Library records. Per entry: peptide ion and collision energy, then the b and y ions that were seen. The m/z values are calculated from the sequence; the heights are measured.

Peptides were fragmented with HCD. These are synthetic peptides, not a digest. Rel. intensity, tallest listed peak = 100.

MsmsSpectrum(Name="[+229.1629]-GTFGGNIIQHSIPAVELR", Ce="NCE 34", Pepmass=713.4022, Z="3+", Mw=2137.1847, mz=np.array([175.12, 287.19, 288.20, 388.24, 417.25, 511.29, 516.31, 535.31, 575.32, 592.33, 627.84, 631.86, 649.35, 671.36, 684.40, 727.90, 763.39, 797.49, 861.48, 876.48, 884.52, 926.00, 926.51, 989.56, 1021.58, 1117.62, 1149.64, 1262.72]), intensity=np.array([12, 2, 34, 4, 3, 20, 3, 8, 3, 6, 19, 5, 15, 33, 100, 10, 84, 27, 3, 71, 64, 7, 7, 33, 52, 32, 29, 4]), label=["y1", "b1", "y2", "b2", "y3", "y9^2", "y4", "b3", "y10^2", "b4", "b10^2", "y11^2", "b5", "b11^2", "y6", "b12^2", "b6", "y7", "b15^2", "b7", "y8", "b16^2", "y17^2", "b8", "y9", "b9", "y10", "y11"])

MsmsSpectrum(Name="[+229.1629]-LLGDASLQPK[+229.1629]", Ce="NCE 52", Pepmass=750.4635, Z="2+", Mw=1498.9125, mz=np.array([343.25, 376.28, 456.34, 473.33, 513.36, 628.39, 699.42, 786.46, 872.54, 899.54]), intensity=np.array([100, 33, 24, 55, 12, 85, 24, 19, 1, 1]), label=["b1", "y1", "b2", "y2", "b3", "b4", "b5", "b6", "y6", "b7"])

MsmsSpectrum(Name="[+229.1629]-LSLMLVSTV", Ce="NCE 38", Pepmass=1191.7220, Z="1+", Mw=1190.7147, mz=np.array([219.13, 343.25, 430.29, 543.37, 674.41, 787.49, 886.56, 973.60]), intensity=np.array([1, 29, 56, 73, 100, 48, 13, 4]), label=["y2", "b1", "b2", "b3", "b4", "b5", "b6", "b7"])

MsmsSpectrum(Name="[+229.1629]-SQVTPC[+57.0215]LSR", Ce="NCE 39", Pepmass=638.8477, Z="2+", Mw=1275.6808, mz=np.array([175.12, 262.15, 268.14, 316.66, 317.20, 375.24, 445.26, 535.27, 544.33, 632.32, 645.38, 733.37, 832.43, 902.46, 960.49, 1015.54, 1102.58]), intensity=np.array([82, 11, 2, 1, 41, 9, 62, 3, 55, 36, 100, 18, 15, 18, 12, 6, 11]), label=["y1", "y2", "y4^2", "y5^2", "b1", "y3", "b2", "y4", "b3", "y5", "b4", "y6", "y7", "b6", "y8", "b7", "b8"])

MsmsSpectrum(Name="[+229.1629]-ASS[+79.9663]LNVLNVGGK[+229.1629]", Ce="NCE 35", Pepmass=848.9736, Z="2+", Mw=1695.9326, mz=np.array([301.21, 376.28, 388.24, 433.30, 490.32, 589.39, 703.43, 782.36, 816.51, 881.43, 915.58, 994.52, 1029.63, 1108.56, 1142.71]), intensity=np.array([55, 34, 31, 27, 100, 42, 55, 6, 50, 9, 20, 5, 17, 4, 10]), label=["b1", "y1", "b2", "y2", "y3", "y4", "y5", "b5", "y6", "b6", "y7", "b7", "y8", "b8", "y9"])

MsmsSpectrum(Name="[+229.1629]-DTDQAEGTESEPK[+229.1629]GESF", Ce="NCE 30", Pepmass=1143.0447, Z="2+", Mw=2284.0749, mz=np.array([345.20, 446.24, 561.27, 689.33, 760.37, 796.44, 889.41, 893.49, 923.96, 946.43, 952.47, 1016.99, 1022.54, 1047.48, 1060.51, 1109.57, 1176.52, 1238.61, 1263.55, 1339.66, 1392.60, 1396.68, 1525.72, 1596.76, 1724.82]), intensity=np.array([22, 8, 86, 23, 20, 4, 33, 100, 36, 7, 11, 59, 9, 9, 25, 21, 17, 8, 7, 4, 36, 26, 8, 9, 18]), label=["b1", "b2", "b3", "b4", "b5", "y5", "b6", "y6", "b13^2", "b7", "b14^2", "b15^2", "y7", "b8", "b16^2", "y8", "b9", "y9", "b10", "y10", "b11", "y11", "y12", "y13", "y14"])

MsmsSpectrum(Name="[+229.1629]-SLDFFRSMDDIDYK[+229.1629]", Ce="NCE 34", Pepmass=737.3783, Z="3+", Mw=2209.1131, mz=np.array([317.20, 376.28, 384.23, 430.29, 498.28, 539.34, 541.80, 545.31, 607.32, 654.37, 664.83, 686.34, 692.38, 722.34, 759.88, 767.45, 778.88, 833.41, 836.40, 839.45, 882.48, 890.92, 917.93, 947.47, 997.50, 1443.68]), intensity=np.array([7, 22, 1, 5, 14, 73, 4, 49, 3, 19, 75, 7, 10, 100, 2, 38, 4, 35, 49, 5, 23, 2, 3, 2, 4, 1]), label=["b1", "y1", "y4^2", "b2", "b6^2", "y2", "b7^2", "b3", "b8^2", "y3", "b9^2", "y9^2", "b4", "b10^2", "y10^2", "y4", "b11^2", "y11^2", "b12^2", "b5", "y5", "y12^2", "b13^2", "y13^2", "y6", "b10"])

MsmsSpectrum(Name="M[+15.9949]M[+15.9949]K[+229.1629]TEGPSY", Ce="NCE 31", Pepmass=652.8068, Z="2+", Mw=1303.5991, mz=np.array([182.08, 269.11, 295.08, 366.17, 377.20, 423.19, 441.72, 470.23, 518.75, 552.23, 562.27, 652.34, 753.38, 882.43, 939.45, 1010.54, 1157.57]), intensity=np.array([9, 25, 14, 100, 12, 66, 16, 22, 6, 7, 19, 23, 26, 73, 57, 32, 3]), label=["y1", "y2", "b2", "y3", "b4^2", "y4", "b5^2", "b6^2", "b7^2", "y5", "b8^2", "b3", "b4", "b5", "b6", "y7", "y8"])

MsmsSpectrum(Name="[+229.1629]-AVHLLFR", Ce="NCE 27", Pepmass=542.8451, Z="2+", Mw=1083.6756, mz=np.array([175.12, 301.21, 322.19, 325.71, 382.26, 400.28, 435.27, 455.79, 537.33, 548.36, 650.42, 685.41, 763.50, 784.48, 910.57]), intensity=np.array([100, 33, 7, 37, 38, 24, 7, 21, 21, 7, 26, 22, 31, 25, 27]), label=["y1", "b1", "y2", "b4^2", "b5^2", "b2", "y3", "b6^2", "b3", "y4", "b4", "y5", "b5", "y6", "b6"])

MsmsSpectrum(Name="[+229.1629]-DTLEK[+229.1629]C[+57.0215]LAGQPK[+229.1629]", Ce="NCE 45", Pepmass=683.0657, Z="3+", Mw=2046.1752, mz=np.array([345.20, 376.28, 446.24, 473.33, 523.32, 559.33, 601.39, 603.33, 658.41, 659.88, 688.37, 695.39, 723.90, 729.45, 787.93, 842.53, 1002.56]), intensity=np.array([91, 76, 30, 100, 13, 18, 3, 23, 11, 9, 27, 5, 4, 10, 5, 5, 7]), label=["b1", "y1", "b2", "y2", "b5^2", "b3", "y3", "b6^2", "y4", "b7^2", "b4", "b8^2", "b9^2", "y5", "b10^2", "y6", "y7"])